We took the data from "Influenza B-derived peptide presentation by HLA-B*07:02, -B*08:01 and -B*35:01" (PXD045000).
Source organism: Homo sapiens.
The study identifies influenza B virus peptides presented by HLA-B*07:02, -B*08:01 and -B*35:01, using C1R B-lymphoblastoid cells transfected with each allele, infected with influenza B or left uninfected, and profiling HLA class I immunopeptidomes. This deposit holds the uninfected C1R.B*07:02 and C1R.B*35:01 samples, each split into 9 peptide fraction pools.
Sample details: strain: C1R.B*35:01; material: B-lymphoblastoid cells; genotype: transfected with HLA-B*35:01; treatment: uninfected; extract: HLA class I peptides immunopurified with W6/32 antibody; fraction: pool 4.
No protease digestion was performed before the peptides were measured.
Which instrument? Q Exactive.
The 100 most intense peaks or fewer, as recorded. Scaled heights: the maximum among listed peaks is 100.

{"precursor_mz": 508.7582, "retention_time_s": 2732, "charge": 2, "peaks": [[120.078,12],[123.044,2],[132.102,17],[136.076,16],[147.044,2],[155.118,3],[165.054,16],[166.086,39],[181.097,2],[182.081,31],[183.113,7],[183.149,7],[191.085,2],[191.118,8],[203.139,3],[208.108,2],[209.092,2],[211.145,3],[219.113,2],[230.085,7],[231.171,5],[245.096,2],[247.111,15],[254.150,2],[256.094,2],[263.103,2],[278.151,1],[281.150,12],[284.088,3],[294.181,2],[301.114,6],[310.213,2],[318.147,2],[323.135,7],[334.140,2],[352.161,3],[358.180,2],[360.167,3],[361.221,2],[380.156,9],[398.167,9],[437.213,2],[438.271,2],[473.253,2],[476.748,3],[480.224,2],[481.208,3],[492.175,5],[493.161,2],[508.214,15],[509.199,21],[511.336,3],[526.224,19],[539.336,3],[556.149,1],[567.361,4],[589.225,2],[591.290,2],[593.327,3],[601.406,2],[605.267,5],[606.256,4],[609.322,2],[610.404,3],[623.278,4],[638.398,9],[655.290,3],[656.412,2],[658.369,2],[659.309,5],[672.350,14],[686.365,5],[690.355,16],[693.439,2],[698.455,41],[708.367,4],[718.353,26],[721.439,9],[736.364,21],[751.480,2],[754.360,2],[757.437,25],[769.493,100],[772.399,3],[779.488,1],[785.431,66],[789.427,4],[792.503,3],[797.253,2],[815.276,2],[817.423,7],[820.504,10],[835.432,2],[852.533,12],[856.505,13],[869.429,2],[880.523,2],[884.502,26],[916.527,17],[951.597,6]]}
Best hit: QPNGEPIVY (99%)
Formula: C46H69N11O15
Precursor mass error: +4.3 ppm
Intensity explained: 22%
Bonds covered: 4 of 8
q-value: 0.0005
Organism: Homo sapiens
Observed mass: 1015.502 Da
Ion assignments: 182.08 [y_1 +Y], 281.15 [y_2 +V], 526.22 [b_5], 623.28 [b_6 +P], 736.36 [b_7 +I], 835.43 [b_8 +V], 208.11 [b_2-H2O], 209.09 [b_2-NH3], 323.14 [b_3-NH3], 380.16 [b_4-NH3], 605.27 [b_6-H2O], 606.26 [b_6-NH3], 718.35 [b_7-H2O], 817.42 [b_8-H2O], 708.37 [a_7], 301.11 [NGE internal], 310.21 [PIV internal], 398.17 [PNGE internal], 136.08 [imm. Y]